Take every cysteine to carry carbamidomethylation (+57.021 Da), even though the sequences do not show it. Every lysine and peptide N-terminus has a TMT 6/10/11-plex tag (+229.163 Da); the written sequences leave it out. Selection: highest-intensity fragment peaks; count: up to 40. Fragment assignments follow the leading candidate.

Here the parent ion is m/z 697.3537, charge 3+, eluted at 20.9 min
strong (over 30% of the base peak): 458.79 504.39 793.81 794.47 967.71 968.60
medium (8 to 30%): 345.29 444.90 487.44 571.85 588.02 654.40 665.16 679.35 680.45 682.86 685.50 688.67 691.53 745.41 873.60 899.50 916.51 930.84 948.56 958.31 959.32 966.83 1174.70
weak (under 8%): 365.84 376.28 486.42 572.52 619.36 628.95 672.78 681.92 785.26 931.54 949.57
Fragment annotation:
- 376.28: y1
- 504.39: y2
- 619.36: y3
- 948.56: y7
- 1174.70: y9
- 588.02: y9^2+
- 345.29: b1
- 365.84: b4^2+
- 916.51: b6
- 458.79: b6^2+
- 571.85: b8^2+
- 628.95: b10^2+
- 793.81: b13^2+
- 486.42: y2-H2O
- 487.44: y2-NH3
- 931.54: y7-NH3
- 899.50: b6-NH3
- 873.60: y14^2+ or y6-H2O
- 691.53: precursor-H2O^3+
- 949.57: y7 iso1
Interpretation: DTQRGEPEGGSQDQK, probability 99%
Molecular formula: C79[13C]8H142N24[15N]2O33 | Calculated monoisotopic mass: 2089.0442 Da | Precursor error: -2.3 ppm | Explained intensity: 55% | Backbone bonds with an ion: 8 of 14 | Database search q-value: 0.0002 | From protein: Mediator of DNA damage checkpoint protein 1 (MDC1, Q14676) | Residues: 945-959 | Protein's organism: Homo sapiens | Measured neutral mass: 2089.039 Da | Order taken from the database: T2-R4, G5-E6, P7-E8, S11-Q12

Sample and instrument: Sample source (organism): Homo sapiens. The proteins had been digested by trypsin. The mass spectrometer used was Orbitrap Fusion Lumos, with CID as the fragmentation method. MS2 resolution: low (0.5 m/z tolerance).